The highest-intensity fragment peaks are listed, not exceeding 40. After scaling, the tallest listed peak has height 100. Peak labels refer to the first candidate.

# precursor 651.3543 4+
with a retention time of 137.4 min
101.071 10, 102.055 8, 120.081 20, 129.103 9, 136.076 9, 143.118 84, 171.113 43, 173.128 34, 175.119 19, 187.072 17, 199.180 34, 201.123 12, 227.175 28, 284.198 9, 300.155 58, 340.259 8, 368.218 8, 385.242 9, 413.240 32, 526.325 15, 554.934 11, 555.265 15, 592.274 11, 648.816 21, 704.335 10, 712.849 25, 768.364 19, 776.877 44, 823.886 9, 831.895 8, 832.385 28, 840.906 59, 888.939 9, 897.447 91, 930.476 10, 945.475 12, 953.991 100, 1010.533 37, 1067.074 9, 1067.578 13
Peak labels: 175.119 (y1), 592.274 (y9²⁺), 648.816 (y10²⁺), 712.849 (y11²⁺), 776.877 (y12²⁺), 840.906 (y13²⁺), 897.447 (y14²⁺), 953.991 (y15²⁺), 1010.533 (y16²⁺), 1067.074 (y17²⁺), 171.113 (b2), 284.198 (b3), 704.335 (y11-NH3²⁺), 768.364 (y12-NH3²⁺), 831.895 (y13-H2O²⁺), 832.385 (y13-NH3²⁺), 888.939 (y14-NH3²⁺), 945.475 (y15-NH3²⁺), 143.118 (a2), 187.072 (GE internal), 199.180 (LL-CO internal), 227.175 (LL internal), 300.155 (LGE internal), 340.259 (LIL internal), 413.240 (LLGE internal), 101.071 (immonium Q), 102.055 (immonium E), 1067.578 (y17²⁺ isotope)
What it could be:
1. GLLGELILLQQQIQEHEEEARR (near certain, 99%)
Elemental formula: C112H188N34O37 | Monoisotopic mass: 2601.3875 Da | Matched intensity: 84% | Bonds covered: 12 of 21 | Protein match: Isoform 2 of Dynamin-like GTPase OPA1, mitochondrial (Opa1, P58281-2) | Protein positions: 209-230 | Neutral mass: 2601.388 Da | Order not fixed by the main ion series: G1-L2, G4-E5, Q14-R21

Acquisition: The sample was sourced from Mus musculus. Recorded for this sample: genotype: wild type; material: heart; extract: integral membrane fraction (carbonate-extracted); time: adult. Peptides were generated by digestion with trypsin.